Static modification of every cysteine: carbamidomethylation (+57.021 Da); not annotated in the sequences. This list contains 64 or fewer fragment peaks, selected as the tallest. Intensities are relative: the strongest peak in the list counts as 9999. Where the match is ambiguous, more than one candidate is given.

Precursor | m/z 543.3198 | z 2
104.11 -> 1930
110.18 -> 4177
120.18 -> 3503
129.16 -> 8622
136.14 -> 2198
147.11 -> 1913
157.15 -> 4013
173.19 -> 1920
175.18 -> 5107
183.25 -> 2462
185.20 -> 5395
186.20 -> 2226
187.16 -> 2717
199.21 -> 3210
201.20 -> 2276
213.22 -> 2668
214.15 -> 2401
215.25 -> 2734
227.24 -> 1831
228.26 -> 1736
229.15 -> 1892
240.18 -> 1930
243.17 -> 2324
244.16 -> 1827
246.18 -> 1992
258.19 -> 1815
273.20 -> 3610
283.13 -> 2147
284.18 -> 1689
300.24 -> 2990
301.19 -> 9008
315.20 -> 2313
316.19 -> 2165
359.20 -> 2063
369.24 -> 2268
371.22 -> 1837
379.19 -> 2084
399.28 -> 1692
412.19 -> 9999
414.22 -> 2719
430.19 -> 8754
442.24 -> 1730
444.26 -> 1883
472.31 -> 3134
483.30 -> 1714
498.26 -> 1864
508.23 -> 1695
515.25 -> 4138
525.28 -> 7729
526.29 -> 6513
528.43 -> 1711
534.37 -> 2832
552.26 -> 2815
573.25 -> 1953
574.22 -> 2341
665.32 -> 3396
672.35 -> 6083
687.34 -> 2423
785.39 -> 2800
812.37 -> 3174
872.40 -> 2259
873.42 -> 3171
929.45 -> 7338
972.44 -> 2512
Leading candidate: GVGSLEALIAR - 99%
Modifications: none
Calculated mass: 1084.6241 Da
Matched intensity: 34%
Bond coverage: 8 of 10
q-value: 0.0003
Peak labels:
129.16 → a(2)
157.15 → b(2)
175.18 → y(1)
229.15 → y(2)-NH3
246.18 → y(2)
283.13 → b(4)-H2O
301.19 → b(4)
359.20 → y(3)
414.22 → b(5)
472.31 → y(4)
525.28 → b(6)-H2O
534.37 → precursor-H2O^2
672.35 → y(6)
785.39 → y(7)
872.40 → y(8)
929.45 → y(9)

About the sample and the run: Taxon: Salmonella phage SPN3US. The sample: material: cells; medium: M9CA medium with glucose. Proteins were proteolysed with trypsin. Spectrometer: Orbitrap Fusion Lumos. The fragment scans are low resolution (about ±0.5 m/z).